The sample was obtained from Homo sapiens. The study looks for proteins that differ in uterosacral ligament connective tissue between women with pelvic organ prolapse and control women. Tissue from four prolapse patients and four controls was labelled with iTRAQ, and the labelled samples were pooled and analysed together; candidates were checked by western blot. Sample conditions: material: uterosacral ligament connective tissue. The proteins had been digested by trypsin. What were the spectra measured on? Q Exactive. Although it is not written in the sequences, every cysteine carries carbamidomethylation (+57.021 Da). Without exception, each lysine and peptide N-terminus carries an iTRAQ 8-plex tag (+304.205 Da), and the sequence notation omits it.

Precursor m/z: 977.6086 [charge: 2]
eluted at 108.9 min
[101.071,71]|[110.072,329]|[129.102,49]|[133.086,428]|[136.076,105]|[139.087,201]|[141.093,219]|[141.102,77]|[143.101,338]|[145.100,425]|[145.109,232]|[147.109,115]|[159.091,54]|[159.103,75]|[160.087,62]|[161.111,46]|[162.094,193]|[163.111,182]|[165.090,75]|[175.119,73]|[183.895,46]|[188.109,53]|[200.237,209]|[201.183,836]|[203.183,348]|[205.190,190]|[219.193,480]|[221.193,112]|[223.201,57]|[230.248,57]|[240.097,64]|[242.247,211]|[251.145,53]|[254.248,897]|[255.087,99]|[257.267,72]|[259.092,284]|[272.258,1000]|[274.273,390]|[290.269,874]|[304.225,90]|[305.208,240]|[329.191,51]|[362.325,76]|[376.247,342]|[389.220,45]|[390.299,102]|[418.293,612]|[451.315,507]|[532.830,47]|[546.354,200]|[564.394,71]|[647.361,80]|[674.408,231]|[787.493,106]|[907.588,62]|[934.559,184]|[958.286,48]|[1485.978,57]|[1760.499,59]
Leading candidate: LQQLFIELTLK (confidence 0.80) or LQQIFIELTLK (confidence 0.15)
Mass alone cannot separate the I and L versions.
Observed mass: 1953.203 Da
Assigned peaks (best match):
| m/z | ion |
|---|---|
| 101.071 | imm. Q |
| 305.208 | whole tag |
| 390.299 | a1+ |
| 418.293 | b1+ |
| 451.315 | y1+ |
| 546.354 | b2+ |
| 564.394 | y2+ |
| 674.408 | b3+ |
| 787.493 | b4+ |
| 934.559 | b5+ |